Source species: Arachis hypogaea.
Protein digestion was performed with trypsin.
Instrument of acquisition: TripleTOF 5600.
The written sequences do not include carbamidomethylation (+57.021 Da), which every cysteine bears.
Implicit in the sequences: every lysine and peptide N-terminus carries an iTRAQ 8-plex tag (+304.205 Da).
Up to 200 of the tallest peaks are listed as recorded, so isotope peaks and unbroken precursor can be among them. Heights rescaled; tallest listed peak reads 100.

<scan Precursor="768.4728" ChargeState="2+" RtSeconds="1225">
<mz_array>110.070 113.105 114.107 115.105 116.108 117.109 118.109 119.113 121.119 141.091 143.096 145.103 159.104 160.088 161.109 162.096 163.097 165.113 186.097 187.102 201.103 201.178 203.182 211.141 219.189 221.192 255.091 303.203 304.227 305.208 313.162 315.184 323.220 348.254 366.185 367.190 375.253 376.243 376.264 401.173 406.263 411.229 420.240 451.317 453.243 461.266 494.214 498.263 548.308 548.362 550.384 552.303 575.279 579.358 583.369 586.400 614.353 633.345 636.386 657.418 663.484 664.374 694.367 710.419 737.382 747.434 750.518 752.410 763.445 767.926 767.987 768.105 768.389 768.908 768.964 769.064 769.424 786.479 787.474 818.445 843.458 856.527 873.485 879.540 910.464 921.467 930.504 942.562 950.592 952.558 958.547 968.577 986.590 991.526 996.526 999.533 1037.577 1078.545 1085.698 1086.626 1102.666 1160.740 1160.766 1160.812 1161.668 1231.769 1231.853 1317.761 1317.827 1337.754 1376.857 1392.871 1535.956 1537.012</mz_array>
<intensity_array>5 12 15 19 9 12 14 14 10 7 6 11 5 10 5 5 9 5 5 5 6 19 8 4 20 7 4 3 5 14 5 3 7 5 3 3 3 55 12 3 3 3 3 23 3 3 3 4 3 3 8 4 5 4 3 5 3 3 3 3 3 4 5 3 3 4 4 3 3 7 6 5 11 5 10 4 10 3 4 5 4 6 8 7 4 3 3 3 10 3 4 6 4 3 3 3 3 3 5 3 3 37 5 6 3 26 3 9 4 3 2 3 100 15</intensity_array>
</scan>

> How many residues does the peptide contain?
Residues: 9.

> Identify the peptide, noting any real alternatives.
APIAESLVK
Chance of being right: 99%

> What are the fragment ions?
451.317 [y1], 550.384 [y2], 750.518 [y4], 879.540 [y5], 950.592 [y6], 1160.740 [y8], 376.243 [b1], 657.418 [b4], 786.479 [b5], 873.485 [b6], 986.590 [b7], 968.577 [b7-H2O], 348.254 [a1], 1535.956 [precursor], 113.105 [reporter ion], 114.107 [reporter ion], 115.105 [reporter ion], 116.108 [reporter ion], 117.109 [reporter ion], 118.109 [reporter ion], 119.113 [reporter ion], 121.119 [reporter ion]

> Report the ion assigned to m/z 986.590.
The peak at m/z 986.590 is the ion b7, which here means the first 7 residues (APIAESL), charge 1+.

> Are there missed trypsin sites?
No missed sites.

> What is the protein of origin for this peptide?
NADP-dependent glyceraldehyde-3-phosphate dehydrogenase (Ahy_A01g001353, A0A445ENB5), residues 93 to 101 (other genes whose proteins hold it: 1).